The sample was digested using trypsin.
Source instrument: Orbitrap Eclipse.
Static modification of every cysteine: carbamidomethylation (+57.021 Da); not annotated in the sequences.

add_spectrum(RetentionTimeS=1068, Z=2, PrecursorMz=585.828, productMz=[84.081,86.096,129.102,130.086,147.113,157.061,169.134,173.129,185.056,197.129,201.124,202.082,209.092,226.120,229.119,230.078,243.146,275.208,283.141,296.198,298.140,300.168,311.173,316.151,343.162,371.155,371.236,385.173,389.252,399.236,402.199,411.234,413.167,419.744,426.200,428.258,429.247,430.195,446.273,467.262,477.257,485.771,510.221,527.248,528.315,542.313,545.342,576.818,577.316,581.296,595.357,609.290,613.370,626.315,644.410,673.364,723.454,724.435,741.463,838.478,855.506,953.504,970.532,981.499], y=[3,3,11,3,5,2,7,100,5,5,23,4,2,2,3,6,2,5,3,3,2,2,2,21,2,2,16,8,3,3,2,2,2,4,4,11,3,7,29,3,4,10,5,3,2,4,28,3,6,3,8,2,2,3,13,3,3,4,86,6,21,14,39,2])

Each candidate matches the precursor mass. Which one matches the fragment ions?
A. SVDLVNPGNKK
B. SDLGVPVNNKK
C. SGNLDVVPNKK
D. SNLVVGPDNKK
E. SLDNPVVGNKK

E
Series b and y, matched ions: 5 for A, 7 for B, 4 for C, 5 for D and 18 for E.

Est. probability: 0.99
Peak annotations:
147.113,y1
275.208,y2
389.252,y3
446.273,y4
545.342,y5
644.410,y6
741.463,y7
371.236,y7^2+
855.506,y8
428.258,y8^2+
970.532,y9
485.771,y9^2+
542.313,y10^2+
201.124,b2
316.151,b3
430.195,b4
527.248,b5
626.315,b6
129.102,y1-H2O
130.086,y1-NH3
429.247,y4-NH3
528.315,y5-NH3
724.435,y7-NH3
838.478,y8-NH3
419.744,y8-NH3^2+
953.504,y9-NH3
477.257,y9-NH3^2+
298.140,b3-H2O
413.167,b4-NH3
510.221,b5-NH3
609.290,b6-NH3
173.129,a2
402.199,a4
576.818,p-H2O^2+
577.316,p-NH3^2+
169.134,int. PV-CO
197.129,int. PV
202.082,int. DN-CO
229.119,int. LD
230.078,int. DN
243.146,int. NK
296.198,int. PVV
300.168,int. GNK
311.173,int. NPV
343.162,int. LDN
399.236,int. VGNK
426.200,int. DNPV
467.262,int. PVVGN
595.357,int. PVVGNK
84.081,immonium K-NH3
86.096,immonium L/I